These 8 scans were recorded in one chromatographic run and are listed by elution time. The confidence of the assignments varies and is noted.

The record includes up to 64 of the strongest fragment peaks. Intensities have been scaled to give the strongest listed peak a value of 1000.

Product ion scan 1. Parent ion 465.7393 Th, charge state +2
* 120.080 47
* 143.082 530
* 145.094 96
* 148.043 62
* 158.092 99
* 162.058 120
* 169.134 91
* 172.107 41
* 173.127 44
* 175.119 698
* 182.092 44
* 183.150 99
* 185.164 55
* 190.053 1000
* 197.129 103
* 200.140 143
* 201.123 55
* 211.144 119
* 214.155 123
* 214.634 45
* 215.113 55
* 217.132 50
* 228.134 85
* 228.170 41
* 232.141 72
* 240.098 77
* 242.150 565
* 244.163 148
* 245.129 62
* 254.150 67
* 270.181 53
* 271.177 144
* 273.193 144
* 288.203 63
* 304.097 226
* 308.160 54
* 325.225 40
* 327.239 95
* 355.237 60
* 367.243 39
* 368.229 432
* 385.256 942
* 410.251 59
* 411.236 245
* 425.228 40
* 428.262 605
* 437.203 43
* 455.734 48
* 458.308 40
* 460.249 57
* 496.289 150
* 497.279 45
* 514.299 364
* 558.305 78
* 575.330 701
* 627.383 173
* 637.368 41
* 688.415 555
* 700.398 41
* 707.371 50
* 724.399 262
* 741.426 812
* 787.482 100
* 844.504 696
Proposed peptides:
#1 [+42.0106]-M[+15.9949]NLEPLR	0.99
Mods: acetylation on the N-terminus and oxidation on M1; Calculated monoisotopic mass: 929.4641 Da; Neutral mass: 929.464 Da
Ions assigned:
* 120.080 47 n/a
* 143.082 530 n/a
* 145.094 96 n/a
* 148.043 62 n/a
* 158.092 99 y1-17
* 162.058 120 a1
* 169.134 91 n/a
* 172.107 41 n/a
* 173.127 44 n/a
* 175.119 698 y1
* 182.092 44 n/a
* 183.150 99 PL-28 internal
* 185.164 55 n/a
* 190.053 1000 b1
* 197.129 103 n/a
* 200.140 143 NL-28 internal
* 201.123 55 n/a
* 211.144 119 PL internal
* 214.155 123 n/a
* 214.634 45 n/a
* 215.113 55 n/a
* 217.132 50 n/a
* 228.134 85 NL internal
* 228.170 41 n/a
* 232.141 72 n/a
* 240.098 77 b2-64
* 242.150 565 n/a
* 244.163 148 n/a
* 245.129 62 n/a
* 254.150 67 n/a
* 270.181 53 n/a
* 271.177 144 y2-17
* 273.193 144 n/a
* 288.203 63 y2
* 304.097 226 b2
* 308.160 54 n/a
* 325.225 40 n/a
* 327.239 95 n/a
* 355.237 60 n/a
* 367.243 39 y3-18
* 368.229 432 y3-17
* 385.256 942 y3
* 410.251 59 n/a
* 411.236 245 n/a
* 425.228 40 n/a
* 428.262 605 n/a
* 437.203 43 n/a
* 455.734 48 n/a
* 458.308 40 n/a
* 460.249 57 n/a
* 496.289 150 y4-18
* 497.279 45 n/a
* 514.299 364 y4
* 558.305 78 n/a
* 575.330 701 n/a
* 627.383 173 y5
* 637.368 41 n/a
* 688.415 555 n/a
* 700.398 41 n/a
* 707.371 50 n/a
* 724.399 262 y6-17
* 741.426 812 y6
* 787.482 100 n/a
* 844.504 696 n/a

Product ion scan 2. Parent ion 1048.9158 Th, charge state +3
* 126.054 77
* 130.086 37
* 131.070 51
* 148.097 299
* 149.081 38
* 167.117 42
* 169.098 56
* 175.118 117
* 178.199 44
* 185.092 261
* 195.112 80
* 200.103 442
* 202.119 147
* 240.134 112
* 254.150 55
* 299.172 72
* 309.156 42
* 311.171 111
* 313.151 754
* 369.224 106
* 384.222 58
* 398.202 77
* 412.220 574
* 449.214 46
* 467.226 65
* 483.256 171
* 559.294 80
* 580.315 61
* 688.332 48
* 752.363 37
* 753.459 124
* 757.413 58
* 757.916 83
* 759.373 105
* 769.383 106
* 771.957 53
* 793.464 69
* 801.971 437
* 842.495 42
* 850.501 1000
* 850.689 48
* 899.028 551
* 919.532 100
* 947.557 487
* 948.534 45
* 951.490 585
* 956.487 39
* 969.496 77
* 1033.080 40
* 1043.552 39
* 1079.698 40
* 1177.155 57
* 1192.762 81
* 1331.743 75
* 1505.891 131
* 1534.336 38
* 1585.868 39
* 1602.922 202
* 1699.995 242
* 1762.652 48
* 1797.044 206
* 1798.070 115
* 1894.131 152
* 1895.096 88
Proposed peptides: no confident match
Neutral mass: 3143.726 Da

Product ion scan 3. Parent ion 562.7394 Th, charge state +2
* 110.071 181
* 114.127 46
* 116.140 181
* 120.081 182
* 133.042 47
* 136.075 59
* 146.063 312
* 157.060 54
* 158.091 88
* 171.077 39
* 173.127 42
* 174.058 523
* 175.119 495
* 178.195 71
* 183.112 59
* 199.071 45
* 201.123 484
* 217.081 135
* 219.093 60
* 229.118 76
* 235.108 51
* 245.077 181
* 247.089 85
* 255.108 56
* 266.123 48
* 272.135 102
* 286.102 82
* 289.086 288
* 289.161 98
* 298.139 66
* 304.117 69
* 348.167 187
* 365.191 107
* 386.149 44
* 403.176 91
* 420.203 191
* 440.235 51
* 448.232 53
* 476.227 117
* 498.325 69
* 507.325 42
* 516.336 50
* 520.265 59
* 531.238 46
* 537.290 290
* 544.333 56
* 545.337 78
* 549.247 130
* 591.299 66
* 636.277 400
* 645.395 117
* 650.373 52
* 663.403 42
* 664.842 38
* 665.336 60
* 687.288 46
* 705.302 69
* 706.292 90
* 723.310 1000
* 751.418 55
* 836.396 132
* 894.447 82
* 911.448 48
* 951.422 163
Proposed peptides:
#1 [+42.0106]-MDLSSEMNR	0.99
Mods: acetylation on the N-terminus; Calculated monoisotopic mass: 1123.4638 Da; Neutral mass: 1123.464 Da
Ions assigned:
* 110.071 181 n/a
* 114.127 46 n/a
* 116.140 181 n/a
* 120.081 182 n/a
* 133.042 47 n/a
* 136.075 59 n/a
* 146.063 312 a1
* 157.060 54 n/a
* 158.091 88 y1-17
* 171.077 39 n/a
* 173.127 42 LS-28 internal
* 174.058 523 b1
* 175.119 495 y1
* 178.195 71 n/a
* 183.112 59 LS-18 internal
* 199.071 45 SE-18 internal
* 201.123 484 LS internal
* 217.081 135 SE internal
* 219.093 60 n/a
* 229.118 76 DL internal
* 235.108 51 n/a
* 245.077 181 n/a
* 247.089 85 n/a
* 255.108 56 n/a
* 266.123 48 y4-18^2
* 272.135 102 y2-17
* 286.102 82 SSE-18 internal
* 289.086 288 b2
* 289.161 98 y2
* 298.139 66 n/a
* 304.117 69 SSE internal
* 348.167 187 n/a
* 365.191 107 n/a
* 386.149 44 n/a
* 403.176 91 y3-17
* 420.203 191 y3
* 440.235 51 n/a
* 448.232 53 n/a
* 476.227 117 n/a
* 498.325 69 n/a
* 507.325 42 n/a
* 516.336 50 n/a
* 520.265 59 n/a
* 531.238 46 y4-18
* 537.290 290 n/a
* 544.333 56 n/a
* 545.337 78 n/a
* 549.247 130 y4
* 591.299 66 n/a
* 636.277 400 y5
* 645.395 117 n/a
* 650.373 52 n/a
* 663.403 42 n/a
* 664.842 38 n/a
* 665.336 60 n/a
* 687.288 46 n/a
* 705.302 69 y6-18
* 706.292 90 n/a
* 723.310 1000 y6
* 751.418 55 n/a
* 836.396 132 y7
* 894.447 82 n/a
* 911.448 48 n/a
* 951.422 163 y8

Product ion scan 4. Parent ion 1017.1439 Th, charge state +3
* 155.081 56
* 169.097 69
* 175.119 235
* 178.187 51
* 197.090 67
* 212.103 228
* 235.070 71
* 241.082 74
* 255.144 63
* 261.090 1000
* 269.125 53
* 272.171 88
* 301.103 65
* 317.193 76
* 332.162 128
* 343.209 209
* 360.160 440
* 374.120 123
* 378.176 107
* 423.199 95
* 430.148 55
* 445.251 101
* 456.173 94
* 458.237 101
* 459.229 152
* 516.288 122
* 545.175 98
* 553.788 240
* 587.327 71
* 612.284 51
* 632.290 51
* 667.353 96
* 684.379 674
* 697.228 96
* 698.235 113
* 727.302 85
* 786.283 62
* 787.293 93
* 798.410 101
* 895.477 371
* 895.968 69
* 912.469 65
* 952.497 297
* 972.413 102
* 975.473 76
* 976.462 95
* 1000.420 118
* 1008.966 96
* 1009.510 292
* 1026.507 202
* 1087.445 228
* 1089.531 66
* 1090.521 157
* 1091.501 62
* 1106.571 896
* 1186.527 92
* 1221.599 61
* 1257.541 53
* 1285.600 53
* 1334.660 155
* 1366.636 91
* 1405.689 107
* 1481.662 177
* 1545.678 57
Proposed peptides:
#1 [+42.0106]-AM[+15.9949]VVSSWRDPQDDVAGGNPGGPNPAAQAAR	0.99
Mods: acetylation on the N-terminus and oxidation on M2; Calculated monoisotopic mass: 3048.4108 Da; Neutral mass: 3048.410 Da
Ions assigned:
* 155.081 56 PG internal
* 169.097 69 PA internal
* 175.119 235 y1
* 178.187 51 n/a
* 197.090 67 b2-64
* 212.103 228 NP internal
* 235.070 71 n/a
* 241.082 74 n/a
* 255.144 63 n/a
* 261.090 1000 b2
* 269.125 53 GNP internal
* 272.171 88 n/a
* 301.103 65 n/a
* 317.193 76 y3
* 332.162 128 a3
* 343.209 209 n/a
* 360.160 440 b3
* 374.120 123 n/a
* 378.176 107 n/a
* 423.199 95 PGGPN internal
* 430.148 55 n/a
* 445.251 101 y4
* 456.173 94 DPQD internal
* 458.237 101 n/a
* 459.229 152 b4
* 516.288 122 y5
* 545.175 98 n/a
* 553.788 240 y12^2
* 587.327 71 y6
* 612.284 51 n/a
* 632.290 51 n/a
* 667.353 96 y7-17
* 684.379 674 y7
* 697.228 96 n/a
* 698.235 113 n/a
* 727.302 85 n/a
* 786.283 62 n/a
* 787.293 93 n/a
* 798.410 101 n/a
* 895.477 371 y9
* 895.968 69 n/a
* 912.469 65 n/a
* 952.497 297 y10
* 972.413 102 n/a
* 975.473 76 b8
* 976.462 95 n/a
* 1000.420 118 n/a
* 1008.966 96 n/a
* 1009.510 292 y11
* 1026.507 202 b9-64
* 1087.445 228 n/a
* 1089.531 66 y12-17
* 1090.521 157 n/a
* 1091.501 62 n/a
* 1106.571 896 y12
* 1186.527 92 n/a
* 1221.599 61 n/a
* 1257.541 53 n/a
* 1285.600 53 n/a
* 1334.660 155 y15
* 1366.636 91 b12-64
* 1405.689 107 y16
* 1481.662 177 b13-64
* 1545.678 57 b13

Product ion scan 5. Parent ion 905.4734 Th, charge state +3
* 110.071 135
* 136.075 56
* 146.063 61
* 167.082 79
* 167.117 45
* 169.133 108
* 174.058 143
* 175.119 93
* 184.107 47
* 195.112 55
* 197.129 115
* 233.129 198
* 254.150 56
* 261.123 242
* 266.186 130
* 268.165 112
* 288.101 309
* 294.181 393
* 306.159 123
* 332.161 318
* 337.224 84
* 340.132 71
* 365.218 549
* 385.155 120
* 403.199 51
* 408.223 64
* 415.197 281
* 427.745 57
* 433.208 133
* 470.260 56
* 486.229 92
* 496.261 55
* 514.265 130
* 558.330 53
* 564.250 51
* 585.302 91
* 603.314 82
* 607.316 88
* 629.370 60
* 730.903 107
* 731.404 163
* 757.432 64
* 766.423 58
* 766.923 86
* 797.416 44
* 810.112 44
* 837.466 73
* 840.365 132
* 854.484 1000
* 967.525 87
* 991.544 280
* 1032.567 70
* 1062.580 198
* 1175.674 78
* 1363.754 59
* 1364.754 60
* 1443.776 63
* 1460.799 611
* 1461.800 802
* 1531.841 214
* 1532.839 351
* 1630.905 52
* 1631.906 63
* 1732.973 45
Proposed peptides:
#1 [+42.0106]-MNPPVAPYATVAPSTLAHPQAQALAR	0.99
Mods: acetylation on the N-terminus; Calculated monoisotopic mass: 2713.4010 Da; Neutral mass: 2713.398 Da
Ions assigned:
* 110.071 135 H immonium
* 136.075 56 Y immonium
* 146.063 61 a1
* 167.082 79 n/a
* 167.117 45 PP-28 internal
* 169.133 108 PV-28 internal
* 174.058 143 b1
* 175.119 93 y1
* 184.107 47 n/a
* 195.112 55 PP internal
* 197.129 115 PV internal
* 233.129 198 PY-28 internal
* 254.150 56 n/a
* 261.123 242 PY internal
* 266.186 130 n/a
* 268.165 112 PVA internal
* 288.101 309 b2
* 294.181 393 PPV internal
* 306.159 123 n/a
* 332.161 318 APY internal
* 337.224 84 n/a
* 340.132 71 n/a
* 365.218 549 PPVA internal
* 385.155 120 b3
* 403.199 51 APYA internal
* 408.223 64 NPPV internal
* 415.197 281 n/a
* 427.745 57 y8^2
* 433.208 133 PYAT internal
* 470.260 56 PSTLA internal
* 486.229 92 n/a
* 496.261 55 n/a
* 514.265 130 n/a
* 558.330 53 y5
* 564.250 51 b5-17
* 585.302 91 n/a
* 603.314 82 PYATVA internal
* 607.316 88 PSTLAH internal
* 629.370 60 y6
* 730.903 107 y14^2
* 731.404 163 y14^2 13C
* 757.432 64 y7
* 766.423 58 y15^2
* 766.923 86 y15^2 13C
* 797.416 44 n/a
* 810.112 44 n/a
* 837.466 73 y8-17
* 840.365 132 n/a
* 854.484 1000 y8
* 967.525 87 n/a
* 991.544 280 y9
* 1032.567 70 n/a
* 1062.580 198 y10
* 1175.674 78 y11
* 1363.754 59 y13
* 1364.754 60 y13 13C
* 1443.776 63 y14-17
* 1460.799 611 y14
* 1461.800 802 y14 13C
* 1531.841 214 y15
* 1532.839 351 y15 13C
* 1630.905 52 y16
* 1631.906 63 y16 13C
* 1732.973 45 n/a

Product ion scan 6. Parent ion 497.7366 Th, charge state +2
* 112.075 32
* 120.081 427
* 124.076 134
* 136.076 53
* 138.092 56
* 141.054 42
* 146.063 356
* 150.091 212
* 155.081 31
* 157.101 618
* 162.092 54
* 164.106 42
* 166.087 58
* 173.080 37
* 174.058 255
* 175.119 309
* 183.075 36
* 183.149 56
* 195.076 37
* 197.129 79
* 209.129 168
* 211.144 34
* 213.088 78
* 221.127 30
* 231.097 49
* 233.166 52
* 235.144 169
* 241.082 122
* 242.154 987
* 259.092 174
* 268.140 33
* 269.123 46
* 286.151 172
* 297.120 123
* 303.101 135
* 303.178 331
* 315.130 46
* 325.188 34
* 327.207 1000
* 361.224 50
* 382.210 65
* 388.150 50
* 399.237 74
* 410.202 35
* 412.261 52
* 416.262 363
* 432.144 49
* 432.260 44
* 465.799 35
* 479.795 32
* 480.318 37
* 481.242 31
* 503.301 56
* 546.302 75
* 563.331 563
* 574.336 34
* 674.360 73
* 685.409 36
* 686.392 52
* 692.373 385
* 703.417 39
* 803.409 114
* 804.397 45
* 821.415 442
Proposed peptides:
#1 [+42.0106]-MEEFLQR	0.99
Mods: acetylation on the N-terminus; Calculated monoisotopic mass: 993.4590 Da; Neutral mass: 993.459 Da
Ions assigned:
* 112.075 32 n/a
* 120.081 427 F immonium
* 124.076 134 n/a
* 136.076 53 n/a
* 138.092 56 n/a
* 141.054 42 n/a
* 146.063 356 a1
* 150.091 212 n/a
* 155.081 31 n/a
* 157.101 618 n/a
* 162.092 54 n/a
* 164.106 42 n/a
* 166.087 58 n/a
* 173.080 37 n/a
* 174.058 255 b1
* 175.119 309 y1
* 183.075 36 n/a
* 183.149 56 n/a
* 195.076 37 n/a
* 197.129 79 n/a
* 209.129 168 n/a
* 211.144 34 n/a
* 213.088 78 n/a
* 221.127 30 n/a
* 231.097 49 EE-28 internal
* 233.166 52 n/a
* 235.144 169 n/a
* 241.082 122 EE-18 internal
* 242.154 987 n/a
* 259.092 174 EE internal
* 268.140 33 n/a
* 269.123 46 n/a
* 286.151 172 y2-17
* 297.120 123 n/a
* 303.101 135 b2
* 303.178 331 y2
* 315.130 46 n/a
* 325.188 34 n/a
* 327.207 1000 n/a
* 361.224 50 n/a
* 382.210 65 n/a
* 388.150 50 n/a
* 399.237 74 y3-17
* 410.202 35 n/a
* 412.261 52 n/a
* 416.262 363 y3
* 432.144 49 b3
* 432.260 44 n/a
* 465.799 35 n/a
* 479.795 32 n/a
* 480.318 37 n/a
* 481.242 31 n/a
* 503.301 56 n/a
* 546.302 75 y4-17
* 563.331 563 y4
* 574.336 34 n/a
* 674.360 73 y5-18
* 685.409 36 n/a
* 686.392 52 n/a
* 692.373 385 y5
* 703.417 39 n/a
* 803.409 114 y6-18
* 804.397 45 n/a
* 821.415 442 y6

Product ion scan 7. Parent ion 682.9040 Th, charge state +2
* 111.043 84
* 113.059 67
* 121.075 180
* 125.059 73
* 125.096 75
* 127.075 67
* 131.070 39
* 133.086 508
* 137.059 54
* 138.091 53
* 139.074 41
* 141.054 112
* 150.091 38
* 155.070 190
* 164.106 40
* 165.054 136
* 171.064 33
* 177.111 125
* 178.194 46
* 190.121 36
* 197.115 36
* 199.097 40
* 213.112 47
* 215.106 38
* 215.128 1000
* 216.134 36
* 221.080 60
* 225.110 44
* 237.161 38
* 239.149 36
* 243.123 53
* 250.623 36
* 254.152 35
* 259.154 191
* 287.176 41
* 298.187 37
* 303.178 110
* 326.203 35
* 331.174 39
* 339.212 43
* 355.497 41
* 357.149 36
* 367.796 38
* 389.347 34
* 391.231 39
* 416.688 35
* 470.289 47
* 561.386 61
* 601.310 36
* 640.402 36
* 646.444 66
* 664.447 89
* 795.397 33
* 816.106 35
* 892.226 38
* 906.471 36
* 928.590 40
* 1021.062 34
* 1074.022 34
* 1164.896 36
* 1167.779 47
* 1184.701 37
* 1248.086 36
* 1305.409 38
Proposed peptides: no reliable match
Neutral mass: 1363.793 Da

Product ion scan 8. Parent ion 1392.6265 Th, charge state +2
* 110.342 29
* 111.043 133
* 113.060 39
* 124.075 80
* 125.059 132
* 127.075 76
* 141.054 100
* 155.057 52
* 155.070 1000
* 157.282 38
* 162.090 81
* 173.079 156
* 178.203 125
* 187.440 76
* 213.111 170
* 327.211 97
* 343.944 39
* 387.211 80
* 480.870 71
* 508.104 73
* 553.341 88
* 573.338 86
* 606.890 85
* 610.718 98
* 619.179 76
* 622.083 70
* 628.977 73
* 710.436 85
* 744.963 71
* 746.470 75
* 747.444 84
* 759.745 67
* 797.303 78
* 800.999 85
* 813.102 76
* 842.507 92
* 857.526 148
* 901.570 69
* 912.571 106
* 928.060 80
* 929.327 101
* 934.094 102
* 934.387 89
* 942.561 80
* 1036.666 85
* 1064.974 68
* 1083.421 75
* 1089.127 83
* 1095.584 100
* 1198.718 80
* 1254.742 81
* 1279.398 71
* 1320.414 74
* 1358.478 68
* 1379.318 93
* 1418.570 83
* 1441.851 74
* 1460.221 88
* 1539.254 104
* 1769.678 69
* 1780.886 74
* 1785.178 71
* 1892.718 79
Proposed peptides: no peptide assigned
Neutral mass: 2783.238 Da

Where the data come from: The biological material was derived from Mus musculus. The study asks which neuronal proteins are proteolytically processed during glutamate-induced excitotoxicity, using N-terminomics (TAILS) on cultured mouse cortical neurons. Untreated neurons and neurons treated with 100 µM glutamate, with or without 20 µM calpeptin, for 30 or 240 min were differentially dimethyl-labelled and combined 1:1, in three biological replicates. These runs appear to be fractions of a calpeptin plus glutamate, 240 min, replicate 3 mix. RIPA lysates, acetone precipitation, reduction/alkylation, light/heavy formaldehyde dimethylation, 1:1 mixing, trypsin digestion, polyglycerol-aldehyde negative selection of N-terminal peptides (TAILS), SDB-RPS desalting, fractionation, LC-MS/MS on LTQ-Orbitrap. The sample: strain: C57BL/6; material: primary cortical neurons (embryonic, 7 days in vitro); medium: neurobasal medium with B27; extract: N-terminal peptide enrichment (TAILS); fraction: fraction 1. Proteins were cut into peptides with trypsin. Acquired on LTQ Orbitrap with HCD.